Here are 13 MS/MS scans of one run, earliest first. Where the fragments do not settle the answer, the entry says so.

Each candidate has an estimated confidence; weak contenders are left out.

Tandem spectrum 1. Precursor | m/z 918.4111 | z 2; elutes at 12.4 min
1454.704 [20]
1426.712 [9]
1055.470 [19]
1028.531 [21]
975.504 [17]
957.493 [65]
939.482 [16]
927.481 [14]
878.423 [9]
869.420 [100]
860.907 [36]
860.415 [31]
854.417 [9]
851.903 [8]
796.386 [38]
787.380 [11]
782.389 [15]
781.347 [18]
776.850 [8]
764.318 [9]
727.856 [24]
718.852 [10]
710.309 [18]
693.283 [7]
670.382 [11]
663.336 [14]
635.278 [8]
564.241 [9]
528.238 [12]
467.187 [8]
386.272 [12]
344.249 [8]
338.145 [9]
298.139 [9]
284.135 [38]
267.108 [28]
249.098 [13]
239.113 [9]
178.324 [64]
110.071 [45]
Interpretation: [TMT6plex]-RQSS[Phospho]TADAPEAQHE, low; alternatively [TMT6plex]-RQS[Phospho]STADAPEAQHE, very low; alternatively [TMT6plex]-RQSST[Phospho]ADAPEAQHE, very low
Explained peaks under the best match:
- 957.493: b7-H3PO4
- 110.071: imm. H
- 267.108: y2-H2O
- 1028.531: b8-H3PO4
- 1055.470: b7
- 781.347: y7
- 710.309: y6
- 663.336: b11-H3PO4^2
- 528.238: b7^2
- 386.272: b1
- 670.382: b4-H3PO4
- 298.139: int(APE)
- 764.318: y7-NH3
- 467.187: y4-NH3
- 693.283: y6-NH3

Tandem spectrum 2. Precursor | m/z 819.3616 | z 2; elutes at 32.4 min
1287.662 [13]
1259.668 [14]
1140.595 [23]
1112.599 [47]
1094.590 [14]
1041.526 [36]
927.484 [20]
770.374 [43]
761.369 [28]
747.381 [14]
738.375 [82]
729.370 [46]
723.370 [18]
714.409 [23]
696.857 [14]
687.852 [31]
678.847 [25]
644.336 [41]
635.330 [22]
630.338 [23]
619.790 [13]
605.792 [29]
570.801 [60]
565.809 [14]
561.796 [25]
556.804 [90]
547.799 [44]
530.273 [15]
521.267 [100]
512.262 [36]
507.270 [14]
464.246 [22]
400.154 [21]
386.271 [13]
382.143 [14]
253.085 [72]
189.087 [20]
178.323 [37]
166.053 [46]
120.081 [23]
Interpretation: [TMT6plex]-RAGAEGSS[Phospho]NVFSM[Oxidation], low; alternatively [TMT6plex]-RAGAEGS[Phospho]SNVFSM[Oxidation], very low
Explained peaks under the best match:
- 521.267: b9-H3PO4^2
- 253.085: y2
- 570.801: b10-H3PO4^2
- 166.053: y1
- 770.374: precursor-H3PO4^2
- 644.336: b11-H3PO4^2
- 1041.526: b9-H3PO4
- 687.852: b12-H3PO4^2
- 714.409: b5
- 120.081: imm. F
- 1140.595: b10-H3PO4
- 464.246: b8-H3PO4^2
- 400.154: y3
- 189.087: y2-CH4SO
- 927.484: b8-H3PO4
- 382.143: y3-H2O
- 619.790: b10^2
- 1287.662: b11-H3PO4
- 386.271: b1

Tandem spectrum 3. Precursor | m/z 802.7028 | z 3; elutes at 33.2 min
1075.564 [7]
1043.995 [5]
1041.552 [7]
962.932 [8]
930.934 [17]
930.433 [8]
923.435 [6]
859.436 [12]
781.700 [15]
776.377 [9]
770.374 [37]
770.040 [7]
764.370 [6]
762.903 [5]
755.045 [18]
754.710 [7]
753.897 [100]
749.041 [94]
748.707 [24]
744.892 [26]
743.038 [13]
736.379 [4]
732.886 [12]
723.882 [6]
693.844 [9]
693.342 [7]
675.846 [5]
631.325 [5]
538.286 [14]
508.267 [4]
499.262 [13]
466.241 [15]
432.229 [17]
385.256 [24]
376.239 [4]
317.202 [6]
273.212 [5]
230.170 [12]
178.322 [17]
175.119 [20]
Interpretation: [TMT6plex]-SSM[Oxidation]SGLDSVSDSGEGRGS[Phospho]PLR, low; alternatively [TMT6plex]-SSM[Oxidation]SGLDSVSDS[Phospho]GEGRGSPLR, very low; alternatively [TMT6plex]-SSM[Oxidation]SGLDS[Phospho]VSDSGEGRGSPLR, very low; alternatively [TMT6plex]-SSM[Oxidation]SGLDSVS[Phospho]DSGEGRGSPLR, very low
Explained peaks under the best match:
- 385.256: y3
- 175.119: y1
- 499.262: y10-H3PO4^2
- 230.170: whole tag
- 859.436: b7-CH4SO
- 693.844: y14-H3PO4^2 13C
- 693.342: y14-H3PO4^2
- 770.040: precursor-H3PO4^3
- 317.202: b1
- 923.435: b7
- 631.325: b5-CH4SO
- 376.239: a2

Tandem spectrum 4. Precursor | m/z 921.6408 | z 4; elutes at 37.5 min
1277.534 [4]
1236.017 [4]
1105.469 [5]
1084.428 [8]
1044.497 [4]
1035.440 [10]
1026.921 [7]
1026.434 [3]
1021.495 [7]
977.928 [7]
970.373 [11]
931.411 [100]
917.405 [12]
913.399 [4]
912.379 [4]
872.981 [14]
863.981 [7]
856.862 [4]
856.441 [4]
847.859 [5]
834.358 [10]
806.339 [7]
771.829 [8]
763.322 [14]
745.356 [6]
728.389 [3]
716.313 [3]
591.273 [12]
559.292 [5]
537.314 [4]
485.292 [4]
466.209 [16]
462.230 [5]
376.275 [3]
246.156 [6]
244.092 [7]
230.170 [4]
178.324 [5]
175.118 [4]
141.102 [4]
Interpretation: [TMT6plex]-EAEGEGN[Deamidated]T[Phospho]GSDHQSTELDGTQDAIPAGDESEAR, high
Chemical formula: C140[13C]4H225N41[15N]O69P
Residues the ladder does not order: E1-E3, G4-E5, G6-N7, T8-E16, G19-A23, G27-D28, S30-E31
Explained peaks:
- 931.411: y9
- 466.209: y9^2
- 763.322: y7
- 917.405: b7
- 591.273: y5
- 970.373: b16^2
- 834.358: y8
- 1035.440: b18-H3PO4^2
- 1084.428: b18^2
- 1026.921: b17^2
- 977.928: b17-H3PO4^2
- 806.339: b14-H3PO4^2
- 244.092: int(QD)
- 745.356: b5
- 246.156: y2
- 462.230: y4
- 559.292: b3
- 913.399: y9-H2O
- 856.862: b15-H3PO4^2
- 230.170: whole tag
- 1044.497: y10
- 175.118: y1
- 1236.017: b22-H3PO4^2

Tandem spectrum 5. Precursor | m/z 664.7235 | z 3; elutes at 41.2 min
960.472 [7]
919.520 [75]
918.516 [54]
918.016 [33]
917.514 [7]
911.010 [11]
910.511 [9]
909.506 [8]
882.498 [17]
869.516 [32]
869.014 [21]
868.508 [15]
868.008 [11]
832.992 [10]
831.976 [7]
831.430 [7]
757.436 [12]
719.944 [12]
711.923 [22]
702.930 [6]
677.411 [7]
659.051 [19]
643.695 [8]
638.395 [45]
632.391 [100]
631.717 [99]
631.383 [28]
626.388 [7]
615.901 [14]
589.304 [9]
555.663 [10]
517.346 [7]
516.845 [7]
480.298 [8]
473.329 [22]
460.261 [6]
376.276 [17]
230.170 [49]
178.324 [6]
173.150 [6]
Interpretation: [TMT6plex]-TEELEEAK[Succinyl]K[TMT6plex]K[TMT6plex], low
Explained peaks:
- 230.170: whole tag
- 659.051: precursor-NH3^3
- 376.276: y1
- 589.304: b3
- 960.472: b6
- 831.430: b5
- 517.346: y4^2 13C
- 516.845: y4^2
- 460.261: b2

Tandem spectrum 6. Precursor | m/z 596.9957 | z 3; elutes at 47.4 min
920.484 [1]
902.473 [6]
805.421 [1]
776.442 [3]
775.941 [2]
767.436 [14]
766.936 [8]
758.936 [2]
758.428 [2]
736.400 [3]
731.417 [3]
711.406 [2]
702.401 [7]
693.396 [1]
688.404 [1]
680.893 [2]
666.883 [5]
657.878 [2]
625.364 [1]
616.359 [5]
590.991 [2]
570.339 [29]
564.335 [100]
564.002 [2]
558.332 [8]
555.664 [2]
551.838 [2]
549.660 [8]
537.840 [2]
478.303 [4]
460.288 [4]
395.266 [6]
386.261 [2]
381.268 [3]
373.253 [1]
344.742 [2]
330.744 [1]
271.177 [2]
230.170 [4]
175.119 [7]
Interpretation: [TMT6plex]-TK[TMT6plex]T[Phospho]PSFETALR, moderate; alternatively [TMT6plex]-TK[TMT6plex]TPS[Phospho]FETALR, very low
Explained peaks under the best match:
- 564.335: precursor-H3PO4^3
- 175.119: y1
- 702.401: b9-H3PO4^2
- 902.473: y8-H2O
- 616.359: b7-H3PO4^2
- 666.883: b8-H3PO4^2
- 230.170: whole tag
- 478.303: b5-H3PO4^2
- 460.288: y4
- 736.400: y6
- 758.936: b10-H3PO4^2
- 590.991: precursor-H2O^3
- 386.261: b3-H3PO4^2
- 551.838: b6-H3PO4^2
- 344.742: b2^2
- 680.893: y10-H3PO4^2
- 271.177: y2-NH3
- 920.484: y8
- 805.421: y7-H2O

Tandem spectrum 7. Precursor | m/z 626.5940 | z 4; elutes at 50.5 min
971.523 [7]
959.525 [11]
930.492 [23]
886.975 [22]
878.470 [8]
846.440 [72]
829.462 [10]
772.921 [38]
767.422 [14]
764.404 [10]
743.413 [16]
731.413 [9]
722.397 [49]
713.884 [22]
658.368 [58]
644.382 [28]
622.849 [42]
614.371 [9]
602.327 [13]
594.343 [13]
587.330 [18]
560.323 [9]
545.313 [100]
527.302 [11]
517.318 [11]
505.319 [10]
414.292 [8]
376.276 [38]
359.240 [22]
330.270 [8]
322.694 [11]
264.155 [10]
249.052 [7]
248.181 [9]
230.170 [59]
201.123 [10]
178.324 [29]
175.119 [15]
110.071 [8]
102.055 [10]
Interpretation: [TMT6plex]-SK[Succinyl]VSDLTQAANK[TMT6plex]NNDALR, high
Chemical formula: C99[13C]8H181N29[15N]2O37
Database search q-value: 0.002
Residues the ladder does not order: S1-K2, N11-D15, A16-L17
Explained peaks:
- 545.313: b2
- 846.440: b5
- 230.170: whole tag
- 658.368: y10^2
- 722.397: y11^2
- 622.849: y9^2
- 772.921: y12^2
- 644.382: b3
- 930.492: y15^2
- 359.240: y3
- 886.975: y14^2
- 587.330: y8^2
- 175.119: y1
- 527.302: b2-H2O
- 959.525: b6
- 517.318: a2
- 322.694: b3^2
- 829.462: y13^2
- 264.155: b2-H2O^2
- 764.404: y12-NH3^2
- 731.413: b4
- 878.470: y14-NH3^2

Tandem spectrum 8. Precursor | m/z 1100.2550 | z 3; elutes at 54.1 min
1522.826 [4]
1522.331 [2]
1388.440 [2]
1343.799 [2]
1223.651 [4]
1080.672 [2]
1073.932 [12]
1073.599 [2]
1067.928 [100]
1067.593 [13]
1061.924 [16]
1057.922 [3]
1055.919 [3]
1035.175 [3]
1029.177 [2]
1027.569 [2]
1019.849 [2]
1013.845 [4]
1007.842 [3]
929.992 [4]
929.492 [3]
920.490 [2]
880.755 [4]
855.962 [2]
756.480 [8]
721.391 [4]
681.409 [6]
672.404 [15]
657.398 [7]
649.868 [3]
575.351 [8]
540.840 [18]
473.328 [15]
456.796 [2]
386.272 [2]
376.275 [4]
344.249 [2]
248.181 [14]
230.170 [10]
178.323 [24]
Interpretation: [TMT6plex]-RLQESPSLSALSETQPPS[Phospho]PARPSVPK[TMT6plex] isolated at M+1, high
Chemical formula: C135[13C]8H240N37[15N]2O47P
Residues the ladder does not order: L2-S7, L8-A10, L11-Q15, P16-S18, P19-A20, P22-V24
Explained peaks:
- 540.840: y8^2
- 473.328: y2
- 672.404: y11-H3PO4^2
- 230.170: whole tag
- 756.480: y5
- 575.351: y9-H3PO4^2
- 721.391: y11^2
- 376.275: y1
- 649.868: b10^2
- 1080.672: y8
- 1343.799: y11-H3PO4
- 456.796: y6^2
- 855.962: b14-H2O^2
- 1027.569: b7
- 920.490: b15-NH3^2
- 386.272: b1

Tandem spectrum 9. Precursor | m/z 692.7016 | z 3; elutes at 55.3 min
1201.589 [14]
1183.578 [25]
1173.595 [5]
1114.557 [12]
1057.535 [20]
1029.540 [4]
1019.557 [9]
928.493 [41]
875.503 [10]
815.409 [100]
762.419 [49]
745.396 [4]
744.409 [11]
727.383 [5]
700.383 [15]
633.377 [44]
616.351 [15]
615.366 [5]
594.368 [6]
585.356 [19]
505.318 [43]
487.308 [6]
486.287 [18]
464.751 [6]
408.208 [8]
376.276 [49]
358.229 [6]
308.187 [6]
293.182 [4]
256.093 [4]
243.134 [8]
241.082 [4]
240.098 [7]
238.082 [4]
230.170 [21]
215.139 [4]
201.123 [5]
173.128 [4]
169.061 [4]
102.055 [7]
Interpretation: [TMT6plex]-QQVDDLEGSLEQEK[TMT6plex], very high
Chemical formula: C82[13C]8H148N20[15N]2O33
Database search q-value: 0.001
Residues the ladder does not order: none
Explained peaks:
- 815.409: b5
- 376.276: y1
- 762.419: y4
- 633.377: y3
- 505.318: y2
- 928.493: b6
- 1183.578: b9-H2O
- 230.170: whole tag
- 1057.535: b7
- 585.356: b3
- 486.287: b2
- 700.383: b4
- 616.351: y3-NH3
- 1201.589: b9
- 1114.557: b8
- 744.409: y4-H2O
- 875.503: y5
- 1019.557: y7
- 243.134: int(LE)
- 102.055: imm. E
- 308.187: y3-H2O^2
- 358.229: b1
- 487.308: y2-H2O
- 201.123: int(SL)
- 1173.595: a9
- 615.366: y3-H2O
- 173.128: int(SL-CO)
- 745.396: y4-NH3
- 1029.540: a7
- 215.139: int(LE-CO)

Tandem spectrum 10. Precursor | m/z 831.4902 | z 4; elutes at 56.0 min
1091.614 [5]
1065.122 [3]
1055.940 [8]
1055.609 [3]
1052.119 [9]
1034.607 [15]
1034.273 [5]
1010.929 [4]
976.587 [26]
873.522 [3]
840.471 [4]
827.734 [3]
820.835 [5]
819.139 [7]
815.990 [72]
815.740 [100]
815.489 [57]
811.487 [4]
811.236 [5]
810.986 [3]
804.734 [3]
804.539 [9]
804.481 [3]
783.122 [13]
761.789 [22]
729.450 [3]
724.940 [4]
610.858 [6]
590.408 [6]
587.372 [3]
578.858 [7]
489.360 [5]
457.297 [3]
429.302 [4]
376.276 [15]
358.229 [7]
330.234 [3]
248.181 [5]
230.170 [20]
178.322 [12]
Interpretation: [TMT6plex]-QVASM[Oxidation]TK[TMT6plex]PTTIIEK[TMT6plex]N[Deamidated]GDTITIK[TMT6plex], very high
Chemical formula: C135[13C]16H260N30[15N]4O45S
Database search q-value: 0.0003
Residues the ladder does not order: A3-T6, P8-I12, G16-D17, T18-I19
Explained peaks:
- 815.740: precursor-CH4SO^4 13C
- 815.990: precursor-CH4SO^4 13C2
- 815.489: precursor-CH4SO^4
- 976.587: y7
- 230.170: whole tag
- 376.276: y1
- 783.122: b15^3
- 804.539: y5
- 1052.119: y15^2
- 358.229: b1
- 610.858: b7^2
- 590.408: y3
- 820.835: y16^3
- 1091.614: y8
- 489.360: y2
- 429.302: a2
- 724.940: y9^2
- 840.471: b17^3
- 457.297: b2
- 330.234: a1
- 873.522: b12^2

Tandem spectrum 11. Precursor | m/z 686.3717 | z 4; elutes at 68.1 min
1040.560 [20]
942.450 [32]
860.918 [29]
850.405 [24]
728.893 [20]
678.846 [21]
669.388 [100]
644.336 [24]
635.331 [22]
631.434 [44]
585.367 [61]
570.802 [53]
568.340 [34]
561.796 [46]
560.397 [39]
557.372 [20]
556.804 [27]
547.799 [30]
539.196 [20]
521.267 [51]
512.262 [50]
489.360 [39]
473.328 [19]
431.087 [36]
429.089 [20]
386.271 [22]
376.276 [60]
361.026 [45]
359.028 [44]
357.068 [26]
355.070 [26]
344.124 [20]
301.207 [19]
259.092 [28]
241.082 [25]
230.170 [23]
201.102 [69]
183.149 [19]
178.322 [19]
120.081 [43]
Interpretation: [TMT6plex]-APPPVAY[Phospho]N[Deamidated]PIHSPSYPLAAIK[TMT6plex], low; alternatively [TMT6plex]-APPPVAY[Phospho]NPIHSPSYPLAAIK[TMT6plex] isolated at M+1, very low; alternatively [TMT6plex]-APPPVAYNPIHSPSY[Phospho]PLAAIK[TMT6plex] isolated at M+1, very low
Explained peaks under the best match:
- 376.276: y1
- 631.434: y4
- 560.397: y3
- 489.360: y2
- 942.450: b15-H2O^2
- 860.918: b14-H2O^2
- 230.170: whole tag
- 301.207: b1

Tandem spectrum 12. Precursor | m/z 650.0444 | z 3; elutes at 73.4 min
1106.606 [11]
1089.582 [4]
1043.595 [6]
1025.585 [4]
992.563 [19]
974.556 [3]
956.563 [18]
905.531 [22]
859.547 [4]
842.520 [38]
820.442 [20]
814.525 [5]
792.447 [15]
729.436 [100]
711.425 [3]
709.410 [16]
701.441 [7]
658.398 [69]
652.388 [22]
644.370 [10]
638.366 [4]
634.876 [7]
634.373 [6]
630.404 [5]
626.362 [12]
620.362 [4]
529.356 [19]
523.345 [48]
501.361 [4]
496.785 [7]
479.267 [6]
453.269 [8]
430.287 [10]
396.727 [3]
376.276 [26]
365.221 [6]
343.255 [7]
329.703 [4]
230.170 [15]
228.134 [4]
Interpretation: [TMT6plex]-LSVEALNSLT[Dehydrated]GEFK[TMT6plex], high
Chemical formula: C83[13C]8H148N18[15N]2O26
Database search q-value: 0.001
Residues the ladder does not order: none
Explained peaks:
- 729.436: b5
- 658.398: b4
- 523.345: y2
- 842.520: b6
- 376.276: y1
- 652.388: y3
- 905.531: y6
- 529.356: b3
- 992.563: y7
- 956.563: b7
- 709.410: y4
- 792.447: y5
- 230.170: whole tag
- 1106.606: y8
- 430.287: b2
- 644.370: precursor-NH3^3
- 453.269: y6^2
- 343.255: b1
- 701.441: a5
- 496.785: y7^2
- 1043.595: b8
- 634.373: y3-H2O
- 630.404: a4
- 814.525: a6
- 501.361: a3
- 228.134: int(LN)
- 1025.585: b8-H2O
- 1089.582: y8-NH3
- 974.556: y7-H2O
- 396.727: y5^2
- 711.425: b5-H2O

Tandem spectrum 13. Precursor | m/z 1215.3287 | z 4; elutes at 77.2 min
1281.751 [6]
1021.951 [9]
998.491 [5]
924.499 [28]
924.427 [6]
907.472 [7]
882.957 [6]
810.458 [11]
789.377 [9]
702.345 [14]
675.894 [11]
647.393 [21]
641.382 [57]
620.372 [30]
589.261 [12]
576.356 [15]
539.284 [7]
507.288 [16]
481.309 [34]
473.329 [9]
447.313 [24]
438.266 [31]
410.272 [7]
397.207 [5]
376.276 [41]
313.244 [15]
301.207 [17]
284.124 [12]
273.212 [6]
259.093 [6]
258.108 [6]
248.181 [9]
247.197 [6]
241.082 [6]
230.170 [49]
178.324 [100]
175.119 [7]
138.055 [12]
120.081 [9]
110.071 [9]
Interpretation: [TMT6plex]-AHC[Methylthio]LSEVEHDTM[Oxidation]PADLPAIAADFVEDQEVC[Methylthio]K[TMT6plex]NYAEAK[TMT6plex] isolated at M+3, moderate; alternatively [TMT6plex]-AHC[Methylthio]LSEVEHDTM[Oxidation]PADLPAIAADFVEDQ[Deamidated]EVC[Methylthio]K[TMT6plex]NYAEAK[TMT6plex] isolated at M+2, very low
Explained peaks under the best match:
- 641.382: y7^2
- 230.170: whole tag
- 376.276: y1
- 438.266: b2
- 924.499: y6
- 447.313: y2
- 647.393: y4
- 301.207: b1
- 576.356: y3
- 284.124: int(PAD)
- 810.458: y5
- 120.081: imm. F
- 110.071: imm. H
- 907.472: y6-NH3
- 539.284: int(PAIAAD)
- 410.272: a2
- 1281.751: y7
- 273.212: a1
- 258.108: int(QE)
- 397.207: int(PADL)

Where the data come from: The sample originates from Mus musculus. Sample conditions: strain: C57BL/6J; material: quadriceps muscle; extract: TiO2 phosphopeptide enrichment (acetyl-lysine flow-through); sex: male; mixed groups: young, aged, aged + Corylin, pooled reference. Proteolysis: trypsin. Run on Orbitrap Fusion Lumos.